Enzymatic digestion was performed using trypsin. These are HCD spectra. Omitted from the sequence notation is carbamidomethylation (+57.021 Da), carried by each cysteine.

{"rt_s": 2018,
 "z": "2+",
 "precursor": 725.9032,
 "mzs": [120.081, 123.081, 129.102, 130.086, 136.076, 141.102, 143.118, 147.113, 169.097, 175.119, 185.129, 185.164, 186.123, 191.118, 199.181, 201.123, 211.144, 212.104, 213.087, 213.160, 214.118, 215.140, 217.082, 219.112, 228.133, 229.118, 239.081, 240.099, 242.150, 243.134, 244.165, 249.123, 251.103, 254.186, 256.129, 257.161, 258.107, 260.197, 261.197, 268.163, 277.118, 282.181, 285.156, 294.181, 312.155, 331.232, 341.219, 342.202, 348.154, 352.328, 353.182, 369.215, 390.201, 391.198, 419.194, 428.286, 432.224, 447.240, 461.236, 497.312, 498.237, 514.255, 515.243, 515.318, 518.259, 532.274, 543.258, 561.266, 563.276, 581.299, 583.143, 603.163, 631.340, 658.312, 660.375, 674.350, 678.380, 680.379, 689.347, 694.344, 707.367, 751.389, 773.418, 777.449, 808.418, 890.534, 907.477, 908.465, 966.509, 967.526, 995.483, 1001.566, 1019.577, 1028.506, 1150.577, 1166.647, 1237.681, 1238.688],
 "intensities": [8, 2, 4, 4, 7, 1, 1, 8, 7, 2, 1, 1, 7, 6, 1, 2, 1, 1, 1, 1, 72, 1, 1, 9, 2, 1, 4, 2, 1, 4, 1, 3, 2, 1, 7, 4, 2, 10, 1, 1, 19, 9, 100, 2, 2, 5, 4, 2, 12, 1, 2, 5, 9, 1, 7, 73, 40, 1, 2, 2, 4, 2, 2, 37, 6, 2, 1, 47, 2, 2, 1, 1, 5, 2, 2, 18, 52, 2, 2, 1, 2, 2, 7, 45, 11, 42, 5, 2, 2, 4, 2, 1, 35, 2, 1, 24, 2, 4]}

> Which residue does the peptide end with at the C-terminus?
Lysine, K.

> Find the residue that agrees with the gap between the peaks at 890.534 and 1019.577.
The separation is 129.043, consistent with glutamate (E) at residue mass 129.043.

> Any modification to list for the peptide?
Yes, this peptide carries carbamylation on the N-terminus.

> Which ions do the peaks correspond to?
[(147.113, "y1"), (260.197, "y2"), (331.232, "y3"), (428.286, "y4"), (515.318, "y5"), (678.380, "y6"), (777.449, "y7"), (890.534, "y8"), (1019.577, "y9"), (1166.647, "y10"), (1237.681, "y11"), (214.118, "b2"), (285.156, "b3"), (432.224, "b4"), (561.266, "b5"), (674.350, "b6"), (773.418, "b7"), (129.102, "y1-H2O"), (130.086, "y1-NH3"), (497.312, "y5-H2O"), (660.375, "y6-H2O"), (1001.566, "y9-H2O"), (543.258, "b5-H2O"), (186.123, "a2"), (257.161, "a3"), (141.102, "internal PA-CO"), (169.097, "internal PA"), (185.129, "internal LA"), (185.164, "internal LV-CO"), (191.118, "internal AF-CO"), (213.160, "internal LV"), (215.140, "internal EL-CO"), (219.112, "internal AF"), (243.134, "internal EL"), (249.123, "internal FE-CO"), (251.103, "internal YS"), (256.129, "internal SPA"), (277.118, "internal FE"), (282.181, "internal PAI"), (342.202, "internal ELV"), (348.154, "internal AFE"), (369.215, "internal SPAI"), (390.201, "internal FEL"), (419.194, "internal YSPA"), (461.236, "internal LAFE"), (120.081, "F immonium"), (136.076, "Y immonium")]

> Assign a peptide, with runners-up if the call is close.
[Carbamyl]-GLAFELVYSPAIK (0.99)